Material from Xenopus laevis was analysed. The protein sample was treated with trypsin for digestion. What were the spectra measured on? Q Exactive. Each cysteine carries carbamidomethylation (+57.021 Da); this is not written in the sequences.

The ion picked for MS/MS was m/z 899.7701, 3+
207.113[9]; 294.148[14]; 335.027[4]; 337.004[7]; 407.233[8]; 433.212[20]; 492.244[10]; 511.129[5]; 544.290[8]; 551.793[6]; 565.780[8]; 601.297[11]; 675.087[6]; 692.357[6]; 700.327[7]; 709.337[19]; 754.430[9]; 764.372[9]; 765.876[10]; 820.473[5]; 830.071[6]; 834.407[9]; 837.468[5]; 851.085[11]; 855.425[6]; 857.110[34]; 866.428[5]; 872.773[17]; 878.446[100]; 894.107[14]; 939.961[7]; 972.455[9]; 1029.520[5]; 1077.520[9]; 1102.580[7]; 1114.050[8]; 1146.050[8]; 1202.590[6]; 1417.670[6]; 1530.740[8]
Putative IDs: {"NRGNLHYQFASELHQ(-nh3)MPFHLM(ox)K": "70%", "none of these": "30%"}
Measured neutral mass: 2696.288 Da
Identified fragments:
- b12++, 709.337
- y2, 294.148
- b10++, 601.297
- b13++, 765.876
- b8++, 492.244
- b14++, 834.407
- b18++, 1077.520
- b13, 1530.740
- y3, 407.233
- y4, 544.290
- b19++, 1146.050
- b9++, 565.780
- b12-H2O++, 700.327
- b7, 855.425
- b6, 692.357
- b12, 1417.670
- b20++, 1202.590